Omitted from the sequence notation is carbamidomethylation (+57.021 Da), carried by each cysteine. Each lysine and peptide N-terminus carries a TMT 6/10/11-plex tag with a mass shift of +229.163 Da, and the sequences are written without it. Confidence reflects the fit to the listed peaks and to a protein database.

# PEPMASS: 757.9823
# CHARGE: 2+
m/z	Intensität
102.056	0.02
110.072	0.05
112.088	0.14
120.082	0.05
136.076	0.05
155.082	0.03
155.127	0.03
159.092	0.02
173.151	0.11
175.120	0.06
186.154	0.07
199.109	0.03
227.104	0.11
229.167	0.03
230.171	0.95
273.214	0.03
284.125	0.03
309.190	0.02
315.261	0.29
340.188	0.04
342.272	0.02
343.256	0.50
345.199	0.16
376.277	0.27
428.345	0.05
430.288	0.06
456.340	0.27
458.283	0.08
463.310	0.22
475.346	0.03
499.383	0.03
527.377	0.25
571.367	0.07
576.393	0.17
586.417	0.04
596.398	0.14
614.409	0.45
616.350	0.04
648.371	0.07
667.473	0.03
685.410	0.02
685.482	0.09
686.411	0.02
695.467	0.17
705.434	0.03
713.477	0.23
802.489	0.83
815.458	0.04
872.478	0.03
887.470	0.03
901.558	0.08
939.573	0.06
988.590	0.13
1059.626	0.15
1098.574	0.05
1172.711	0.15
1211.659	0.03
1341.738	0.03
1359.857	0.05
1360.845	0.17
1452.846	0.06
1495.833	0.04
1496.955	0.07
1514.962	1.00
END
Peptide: IIASVPEISK, confident, 99%
Modified residues: only the fixed ones | Explained intensity: 78% | Bonds covered: 9 of 9 | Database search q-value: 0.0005 | Protein match: Asparaginase (ansA, Q0KAG0) | Residues: 82-91 | Species: Cupriavidus necator | Precursor neutral mass: 1513.950 Da | Order not fixed by the main ion series: none
Assignments:
- parent, 1514.962
- cleaved tag, 230.171
- y(5), 802.489
- b(1), 343.256
- b(4), 614.409
- a(1), 315.261
- y(1), 376.277
- b(2), 456.340
- b(3), 527.377
- b(5), 713.477
- y(2), 463.310
- b(5)-H2O, 695.467
- y(3), 576.393
- y(9), 1172.711
- y(8), 1059.626
- b(4)-H2O, 596.398
- y(7), 988.590
- internal-PE, 227.104
- a(5), 685.482
- y(6), 901.558
- b(7), 939.573
- a(2), 428.345
- internal-PEI, 340.188
- a(4), 586.417
- internal-PE-CO, 199.109
- y(4), 705.434
- a(3), 499.383
- imm. E, 102.056

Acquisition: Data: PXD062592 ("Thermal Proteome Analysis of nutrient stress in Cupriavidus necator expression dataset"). Material from Cupriavidus necator H16 was analysed. The sample: strain: H16; material: cells. For digestion, trypsin was used. The instrument was Q Exactive. Fragment m/z values are singly charged equivalents where a charge could be assigned, and as recorded otherwise.